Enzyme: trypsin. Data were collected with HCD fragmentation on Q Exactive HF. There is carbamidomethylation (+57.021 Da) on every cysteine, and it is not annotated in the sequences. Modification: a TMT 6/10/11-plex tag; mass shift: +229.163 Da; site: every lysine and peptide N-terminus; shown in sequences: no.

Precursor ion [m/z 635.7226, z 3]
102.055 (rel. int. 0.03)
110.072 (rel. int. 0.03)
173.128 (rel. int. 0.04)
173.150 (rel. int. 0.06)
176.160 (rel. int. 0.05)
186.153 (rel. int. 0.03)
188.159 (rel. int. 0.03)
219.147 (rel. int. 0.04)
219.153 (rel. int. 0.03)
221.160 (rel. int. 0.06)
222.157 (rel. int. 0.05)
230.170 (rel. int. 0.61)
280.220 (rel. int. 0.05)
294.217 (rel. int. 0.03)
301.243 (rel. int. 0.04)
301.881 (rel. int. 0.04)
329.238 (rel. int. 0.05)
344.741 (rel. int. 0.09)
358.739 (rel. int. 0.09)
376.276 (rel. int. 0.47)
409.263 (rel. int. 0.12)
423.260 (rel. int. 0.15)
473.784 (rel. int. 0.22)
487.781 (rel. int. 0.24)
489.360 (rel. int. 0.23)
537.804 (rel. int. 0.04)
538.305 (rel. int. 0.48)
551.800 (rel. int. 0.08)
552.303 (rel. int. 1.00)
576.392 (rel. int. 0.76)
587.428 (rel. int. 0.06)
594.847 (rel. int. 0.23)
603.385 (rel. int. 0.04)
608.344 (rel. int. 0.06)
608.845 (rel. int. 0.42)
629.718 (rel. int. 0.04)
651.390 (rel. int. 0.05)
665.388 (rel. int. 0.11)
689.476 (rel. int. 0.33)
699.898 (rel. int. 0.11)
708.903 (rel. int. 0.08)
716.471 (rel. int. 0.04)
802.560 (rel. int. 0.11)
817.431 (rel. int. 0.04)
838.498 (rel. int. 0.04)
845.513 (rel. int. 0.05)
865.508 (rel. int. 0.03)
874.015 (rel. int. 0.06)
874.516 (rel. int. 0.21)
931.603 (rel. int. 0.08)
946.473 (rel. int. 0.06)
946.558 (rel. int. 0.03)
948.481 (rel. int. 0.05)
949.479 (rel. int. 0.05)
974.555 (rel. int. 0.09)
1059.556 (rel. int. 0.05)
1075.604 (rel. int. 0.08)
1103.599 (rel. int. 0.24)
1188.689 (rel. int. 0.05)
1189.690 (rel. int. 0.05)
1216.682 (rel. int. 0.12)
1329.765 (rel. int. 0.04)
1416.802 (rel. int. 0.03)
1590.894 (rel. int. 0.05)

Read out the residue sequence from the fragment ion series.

The precursor ion at m/z 635.7226 carries charge 3+, so its neutral mass is 1904.146 Da.

y ions in order from the C-terminus, measured from water plus a proton (19.018):
y1 376.276: +357.258 = K(+229.16)
y2 489.360: +113.084 = L/I
y3 576.392: +87.032 = S
y4 689.476: +113.084 = L/I
y5 802.560: +113.084 = L/I
y6 931.603: +129.043 = E
y8 1189.690: +258.087 = maybe E + E
Subtract the last y ion from the whole peptide (MH+): 715.46 = a gap consistent with E + K(+229.16), after taking off the terminal +229.16

b ions: N-terminus first, starting mass one proton (1.007):
b1 587.428: +586.421 = K(+229.16) with the terminal +229.16
b2 716.471: +129.043 = E
b3 845.513: +129.042 = E
b4 974.555: +129.042 = E
b5 1103.599: +129.044 = E
b6 1216.682: +113.083 = L/I
b7 1329.765: +113.083 = L/I
b8 1416.802: +87.037 = S
Subtracting water and the last b ion from MH+: 470.34 = a gap consistent with K(+229.16) + L/I

Spectrum assigned to KEEEELISLK (calc. 1904.144 Da). Telling L from I takes more than these masses.

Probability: 99%
Peak labels: 552.30: b5(2+) | 576.39: y3 | 230.17: tag ion | 376.28: y1 | 608.85: b6(2+) | 689.48: y4 | 1103.60: b5 | 487.78: b4(2+) | 489.36: y2 | 423.26: b3(2+) | 1216.68: b6 | 699.90: b8-H2O(2+) | 802.56: y5 | 665.39: b7(2+) | 358.74: b2(2+) | 974.56: b4 | 1075.60: a5 | 708.90: b8(2+) | 931.60: y6 | 587.43: b1 | 845.51: b3 | 1189.69: y8 | 1188.69: a6 | 629.72: parent-H2O(3+) | 1329.77: b7 | 716.47: b2 | 102.06: Imm-E | 294.22: b1(2+) | 946.56: a4 | 1416.80: b8